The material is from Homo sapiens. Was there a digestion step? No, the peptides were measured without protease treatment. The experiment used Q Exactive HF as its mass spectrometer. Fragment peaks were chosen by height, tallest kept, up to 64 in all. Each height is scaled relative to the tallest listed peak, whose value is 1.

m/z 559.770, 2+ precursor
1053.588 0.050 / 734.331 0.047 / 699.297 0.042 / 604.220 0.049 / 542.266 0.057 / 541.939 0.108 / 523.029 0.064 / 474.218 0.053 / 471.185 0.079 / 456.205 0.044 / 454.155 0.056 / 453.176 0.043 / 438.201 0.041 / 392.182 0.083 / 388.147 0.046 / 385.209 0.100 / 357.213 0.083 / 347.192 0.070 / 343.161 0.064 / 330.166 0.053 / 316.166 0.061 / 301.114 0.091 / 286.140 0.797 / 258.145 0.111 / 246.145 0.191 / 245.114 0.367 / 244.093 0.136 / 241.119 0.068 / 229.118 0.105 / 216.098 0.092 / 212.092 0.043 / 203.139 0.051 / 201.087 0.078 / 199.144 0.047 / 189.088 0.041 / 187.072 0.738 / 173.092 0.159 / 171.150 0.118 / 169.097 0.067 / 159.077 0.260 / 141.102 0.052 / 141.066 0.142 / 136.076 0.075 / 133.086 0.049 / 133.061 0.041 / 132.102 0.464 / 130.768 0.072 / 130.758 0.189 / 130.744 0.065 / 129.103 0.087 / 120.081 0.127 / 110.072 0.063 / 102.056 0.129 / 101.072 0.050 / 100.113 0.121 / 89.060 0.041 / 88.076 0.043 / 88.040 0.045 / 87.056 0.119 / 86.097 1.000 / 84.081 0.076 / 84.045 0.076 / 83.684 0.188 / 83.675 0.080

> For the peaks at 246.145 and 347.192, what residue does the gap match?
Here the gap is 101.047, a match for threonine (T) with its residue mass of 101.048.

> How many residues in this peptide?
Its length is 11 residues.

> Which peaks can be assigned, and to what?
y_1 +L = 132.102, y_2 +N = 246.145, y_3 +T = 347.192, y_7 = 734.331, b_2 +GE = 187.072, b_3 +V = 286.140, b_4 +V = 385.209, y_2-NH3 = 229.118, y_3-NH3 = 330.166, y_5-NH3 = 474.218, a_2 = 159.077, a_3 = 258.145, a_4 = 357.213, int VV-CO = 171.150, int ST = 189.088, int VV = 199.144, int TN = 216.098, int DQ = 244.093, int DQG = 301.114, int VDQ = 343.161, int DQGS = 388.147, imm. E-H2O = 84.045, imm. L/I = 86.097, imm. N = 87.056, imm. D = 88.040, imm. Q = 101.072, imm. E = 102.056

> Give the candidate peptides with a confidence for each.
GEVVDQGSTNL (confidence 0.99)